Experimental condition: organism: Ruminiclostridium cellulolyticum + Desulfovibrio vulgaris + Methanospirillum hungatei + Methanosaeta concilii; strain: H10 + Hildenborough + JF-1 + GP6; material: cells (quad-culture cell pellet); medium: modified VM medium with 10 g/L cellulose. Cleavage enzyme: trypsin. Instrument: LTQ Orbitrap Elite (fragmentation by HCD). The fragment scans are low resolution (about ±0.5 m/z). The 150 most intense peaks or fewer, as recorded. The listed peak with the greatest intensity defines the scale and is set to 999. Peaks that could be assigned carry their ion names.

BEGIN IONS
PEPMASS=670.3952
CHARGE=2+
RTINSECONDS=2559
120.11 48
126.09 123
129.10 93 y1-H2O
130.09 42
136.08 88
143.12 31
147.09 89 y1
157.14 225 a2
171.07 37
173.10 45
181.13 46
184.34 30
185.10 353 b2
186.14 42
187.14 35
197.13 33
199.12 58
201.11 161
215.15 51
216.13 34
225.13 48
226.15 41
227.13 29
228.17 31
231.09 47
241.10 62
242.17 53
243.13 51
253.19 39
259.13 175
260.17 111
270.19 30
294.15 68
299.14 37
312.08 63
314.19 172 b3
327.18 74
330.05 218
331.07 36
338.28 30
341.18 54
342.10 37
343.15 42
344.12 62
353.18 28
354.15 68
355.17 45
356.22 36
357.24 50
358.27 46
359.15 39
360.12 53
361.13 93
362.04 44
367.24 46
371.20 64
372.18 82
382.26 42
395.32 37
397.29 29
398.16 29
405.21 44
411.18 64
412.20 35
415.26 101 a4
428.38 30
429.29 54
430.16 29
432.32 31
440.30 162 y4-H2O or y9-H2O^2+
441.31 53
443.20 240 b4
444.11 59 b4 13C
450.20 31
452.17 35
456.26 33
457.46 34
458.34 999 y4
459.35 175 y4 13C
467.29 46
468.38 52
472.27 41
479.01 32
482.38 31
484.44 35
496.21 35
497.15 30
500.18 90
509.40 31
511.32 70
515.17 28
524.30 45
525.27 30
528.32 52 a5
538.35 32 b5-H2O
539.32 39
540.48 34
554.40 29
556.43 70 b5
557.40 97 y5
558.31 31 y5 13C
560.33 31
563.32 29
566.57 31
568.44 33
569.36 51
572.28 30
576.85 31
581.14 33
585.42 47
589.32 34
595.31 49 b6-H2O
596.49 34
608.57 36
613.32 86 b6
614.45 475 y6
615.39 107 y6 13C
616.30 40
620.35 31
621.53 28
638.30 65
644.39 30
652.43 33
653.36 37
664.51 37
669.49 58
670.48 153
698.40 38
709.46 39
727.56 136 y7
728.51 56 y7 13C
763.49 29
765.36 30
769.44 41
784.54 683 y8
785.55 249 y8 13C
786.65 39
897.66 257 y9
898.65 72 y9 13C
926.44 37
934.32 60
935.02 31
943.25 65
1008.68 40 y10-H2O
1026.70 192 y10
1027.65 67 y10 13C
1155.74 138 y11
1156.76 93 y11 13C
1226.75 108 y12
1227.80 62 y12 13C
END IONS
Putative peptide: IAEELGIGVPTLK
P(correct): 99%
Modified residues: none
Share of listed intensity explained: 51%
Bonds covered: 10 of 12
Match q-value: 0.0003
Protein: RNA binding S1 domain protein (Ccel_0354, B8I5S2)
Location: 599-611
Species: Ruminiclostridium cellulolyticum
Order not fixed by the main ion series: P10-L12